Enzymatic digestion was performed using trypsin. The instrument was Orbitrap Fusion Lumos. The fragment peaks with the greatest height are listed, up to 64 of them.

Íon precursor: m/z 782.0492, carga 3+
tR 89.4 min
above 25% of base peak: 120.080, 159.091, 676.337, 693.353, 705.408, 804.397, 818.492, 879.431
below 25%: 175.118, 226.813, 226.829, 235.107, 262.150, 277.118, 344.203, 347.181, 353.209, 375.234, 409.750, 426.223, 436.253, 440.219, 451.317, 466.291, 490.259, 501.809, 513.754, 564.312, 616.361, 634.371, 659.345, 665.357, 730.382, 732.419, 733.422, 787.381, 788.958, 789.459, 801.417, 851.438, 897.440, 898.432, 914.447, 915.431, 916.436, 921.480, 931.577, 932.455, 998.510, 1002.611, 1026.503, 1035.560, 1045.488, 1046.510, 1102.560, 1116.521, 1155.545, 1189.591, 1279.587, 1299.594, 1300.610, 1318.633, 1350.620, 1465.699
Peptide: [TMTpro]-MQEWFESGLQQWDISR [0.99]
Calculated monoisotopic mass: 2343.1279 Da; Mass error: -0.9 ppm; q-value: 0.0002; Observed mass: 2343.126 Da; Residues whose order the peaks leave open: none
Fragment ions: b3+ = 693.35, b4+ = 879.43, immonium W = 159.09, immonium F = 120.08, y6+ = 804.40, y5+ = 676.34, y3+ = 375.23, b2+ = 564.31, y10+ = 1189.59, y7+ = 932.46, b1+ = 436.25, y9+ = 1102.56, y4+ = 490.26, y11+ = 1318.63, y2+ = 262.15, b5+ = 1026.50, y7-NH3+ = 915.43, a4+ = 851.44, a3+ = 665.36, y1+ = 175.12, y12+ = 1465.70, internal FE = 277.12, y7-H2O+ = 914.45, b8+ = 1299.59, b6+ = 1155.55, a5+ = 998.51